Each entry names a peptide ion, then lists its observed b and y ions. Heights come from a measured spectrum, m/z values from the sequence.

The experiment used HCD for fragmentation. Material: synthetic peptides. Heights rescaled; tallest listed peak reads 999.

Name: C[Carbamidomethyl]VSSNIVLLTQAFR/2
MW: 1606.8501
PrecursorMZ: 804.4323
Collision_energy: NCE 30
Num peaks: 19
175.119 120 y1
260.106 460 b2
322.187 80 y2
347.138 200 b3
393.224 100 y3
434.170 20 b4
521.283 120 y4
548.213 100 b5
622.331 410 y5
661.297 170 b6
735.415 400 y6
760.366 60 b7
848.499 669 y7
873.450 30 b8
947.567 999 y8
1060.651 250 y9
1174.694 200 y10
1261.726 200 y11
1348.758 689 y12

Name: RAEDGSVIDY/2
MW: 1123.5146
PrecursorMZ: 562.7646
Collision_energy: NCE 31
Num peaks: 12
182.081 739 y1
297.108 829 y2
308.638 20 b6²⁺
357.188 30 b3
358.172 20 b7²⁺
410.192 40 y3
472.215 210 b4
529.237 30 b5
616.269 300 b6
715.337 999 b7
828.421 539 b8
943.448 380 b9

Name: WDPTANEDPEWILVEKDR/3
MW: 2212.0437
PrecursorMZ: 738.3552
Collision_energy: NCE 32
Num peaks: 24
175.119 258 y1
290.146 52 y2
302.114 207 b2
323.680 34 y5²⁺
380.222 190 y6²⁺
418.241 241 y3
436.764 52 y7²⁺
529.803 103 y8²⁺
547.283 465 y4
642.851 810 y10²⁺
646.352 775 y5
700.364 224 y11²⁺
759.436 999 y6
764.886 121 y12²⁺
821.907 241 y13²⁺
857.426 431 y14²⁺
872.520 482 y7
907.950 344 y15²⁺
956.476 517 y16²⁺
1013.989 52 y17²⁺
1058.599 310 y8
1187.642 52 y9
1284.695 740 y10
1399.722 138 y11

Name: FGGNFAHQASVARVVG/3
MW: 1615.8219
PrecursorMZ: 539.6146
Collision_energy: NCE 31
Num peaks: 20
175.108 20 y2
205.097 180 b2
262.119 50 b3
376.162 40 b4
430.196 20 b8²⁺
430.277 20 y4
501.314 100 y5
512.288 170 y10²⁺
547.807 90 y11²⁺
600.383 60 y6
621.341 80 y12²⁺
678.363 70 y13²⁺
687.415 190 y7
706.873 360 y14²⁺
721.868 30 b14²⁺
735.384 999 y15²⁺
758.452 210 y8
886.510 160 y9
1023.569 80 y10
1094.607 20 y11

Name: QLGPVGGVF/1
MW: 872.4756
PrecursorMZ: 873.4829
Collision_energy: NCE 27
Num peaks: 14
166.086 30 y1
242.150 90 b2
265.155 20 y2
299.171 50 b3
379.198 200 y4
396.224 30 b4
478.266 689 y5
495.293 240 b5
552.314 100 b6
575.319 519 y6
609.336 110 b7
632.340 999 y7
708.404 440 b8
745.424 70 y8

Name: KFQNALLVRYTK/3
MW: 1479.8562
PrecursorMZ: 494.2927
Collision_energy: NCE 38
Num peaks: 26
147.113 213 y1
248.160 90 y2
259.640 45 b4²⁺
276.171 101 b2
295.158 34 b5²⁺
333.700 34 y5²⁺
390.242 101 y6²⁺
404.229 135 b3
411.224 101 y3
446.784 56 y7²⁺
482.303 22 y8²⁺
518.272 269 b4
535.827 67 b9²⁺
539.324 56 y9²⁺
567.325 281 y4
589.309 303 b5
603.354 67 y10²⁺
666.393 718 y5
676.888 79 y11²⁺
702.393 112 b6
779.477 999 y6
815.477 22 b7
892.561 359 y7
963.599 191 y8
1077.641 314 y9
1205.700 22 y10